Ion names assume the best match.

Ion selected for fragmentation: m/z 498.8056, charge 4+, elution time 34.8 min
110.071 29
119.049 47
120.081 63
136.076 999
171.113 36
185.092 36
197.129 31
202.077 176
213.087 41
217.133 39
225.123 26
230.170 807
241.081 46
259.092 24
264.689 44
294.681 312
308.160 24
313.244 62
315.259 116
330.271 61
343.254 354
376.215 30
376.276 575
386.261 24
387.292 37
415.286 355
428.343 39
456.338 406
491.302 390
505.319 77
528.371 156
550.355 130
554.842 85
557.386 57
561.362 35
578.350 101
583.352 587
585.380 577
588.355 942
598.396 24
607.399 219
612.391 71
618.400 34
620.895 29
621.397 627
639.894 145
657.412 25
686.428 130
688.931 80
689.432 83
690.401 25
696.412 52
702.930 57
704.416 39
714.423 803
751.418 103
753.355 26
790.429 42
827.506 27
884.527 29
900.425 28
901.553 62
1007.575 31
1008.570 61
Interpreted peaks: y1+ +K(+229.16) at 376.276; y2+ +D at 491.302; y3+ +P at 588.355; y3++ at 294.681; y4+ +Y at 751.418; y4++ at 376.215; y5++ +K(+229.16) at 554.842; y6++ +G at 583.352; y7++ +L at 639.894; y8++ +E at 704.416; b1+ +(+229.16)-I at 343.254; b2+ +I at 456.338; b3+ +E at 585.380; b4+ +E at 714.423; b5+ +L at 827.506; b6+ +G at 884.527; b7++ +K(+229.16) at 621.397; b8++ +Y at 702.930; b4-H2O+ at 696.412; b7-H2O++ at 612.391; a1+ at 315.259; a2+ at 428.343; a3+ at 557.386; a4+ at 686.428; LG internal at 171.113; PD-CO internal at 185.092; PD internal at 213.087; EE-H2O internal at 241.081; EE internal at 259.092; GK(+229.16)-CO internal at 387.292; GK(+229.16) internal at 415.286; LGK(+229.16) internal at 528.371; GK(+229.16)Y internal at 578.350; ELGK(+229.16) internal at 657.412; Imm-Y at 136.076; whole tag at 230.170
Best candidate: (+229.16)-IIEELGK(+229.16)YPDK(+229.16)
Conf.: near certain, 99%
Not ruled out: none
Modifications: a TMT 6/10/11-plex tag on the N-terminus, a TMT 6/10/11-plex tag on K7 and a TMT 6/10/11-plex tag on K11; Elemental formula: C84[13C]12H157N16[15N]3O25; Bond coverage: 10 of 10; Residues the ladder does not order: none

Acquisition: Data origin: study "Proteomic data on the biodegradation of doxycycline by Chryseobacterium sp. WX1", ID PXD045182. Sample: Chryseobacterium sp. P567. The sample: strain: WX1; material: cells; time: 24 h; medium: doxycycline degradation medium. The sample was digested using trypsin. Spectra were acquired by HCD fragmentation; the instrument was Orbitrap Exploris 480.